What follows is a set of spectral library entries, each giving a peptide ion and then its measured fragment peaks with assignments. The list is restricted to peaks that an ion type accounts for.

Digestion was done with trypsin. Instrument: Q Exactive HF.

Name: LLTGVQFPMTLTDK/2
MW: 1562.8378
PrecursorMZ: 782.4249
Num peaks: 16
120.081 999 imm. F
129.102 770 y1-H2O
130.086 283 y1-NH3
147.113 433 y1
199.180 501 a2
227.176 480 b2
258.145 104 int TGV
363.188 161 y3
659.308 112 int PMTLTD
708.357 95 y6
805.410 996 y7
952.476 585 y8
1063.504 264 y9-NH3
1080.526 163 y9
1236.632 100 y11
1337.665 141 y12
Conf.: 99%

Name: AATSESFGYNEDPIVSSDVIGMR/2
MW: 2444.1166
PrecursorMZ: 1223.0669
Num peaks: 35
175.119 100 y1
217.082 31 int SE
226.118 26 b3-H2O
244.129 46 b3
286.103 24 int SES-H2O
304.115 34 int SES
306.157 35 y2
313.151 56 b4-H2O
363.180 248 y3
442.195 62 b5-H2O
476.265 122 y4
529.226 70 b6-H2O
547.235 38 b6
575.332 197 y5
676.288 45 b7-H2O
690.362 54 y6
694.301 22 b7
733.313 49 b8-H2O
751.320 35 b8
777.393 126 y7
864.422 532 y8
896.373 42 b9-H2O
963.491 279 y9
1076.576 45 y10
1157.468 29 b11
1173.627 999 y11
1272.493 24 b12
1288.655 237 y12
1399.674 24 y13-H2O
1400.684 26 y13-H2O isotope
1417.695 148 y13
1531.744 283 y14
1694.803 120 y15
1751.826 321 y16
1985.932 102 y18
Conf.: 99%

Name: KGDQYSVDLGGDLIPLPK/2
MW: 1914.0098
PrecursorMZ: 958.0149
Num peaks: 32
136.076 170 imm. Y
147.113 139 y1
171.113 24 int LG
183.149 95 int IP-CO
211.144 68 int IP
226.155 146 y2-H2O
228.135 29 int LGG
244.165 999 y2
301.114 23 int GDQ
301.151 75 b3
357.253 22 y3
454.301 574 y4
567.383 32 y5
592.269 67 b5
680.465 26 y6
760.359 37 b7-H2O
778.367 80 b7
876.440 22 b17-NH3²⁺
893.403 142 b8
909.539 24 y9
1006.481 37 b9
1022.619 60 y10
1137.644 33 y11
1235.556 178 b12
1320.638 64 a13
1323.740 24 y13
1331.602 30 b13-NH3
1348.637 174 b13
1433.715 33 a14
1443.683 32 b14-H2O
1461.717 264 b14
1671.832 92 b16
Conf.: 99%

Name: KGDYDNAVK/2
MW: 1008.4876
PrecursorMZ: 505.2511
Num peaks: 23
72.081 596 imm. V
84.081 999 imm. K-NH3
87.055 18 imm. N
101.108 31 a1
129.102 567 y1-H2O
130.086 234 y1-NH3
136.076 29 imm. Y
147.113 337 y1
246.181 77 y2
284.125 17 b3-NH3
301.150 21 b3
431.259 69 y4
496.738 104 prec-NH3²⁺
579.234 28 b5
676.253 29 b6-NH3
693.278 63 b6
709.343 32 y6
736.318 17 a7
747.290 79 b7-NH3
764.315 145 b7
824.373 30 y7
863.378 26 b8
881.399 180 y8
Conf.: 99%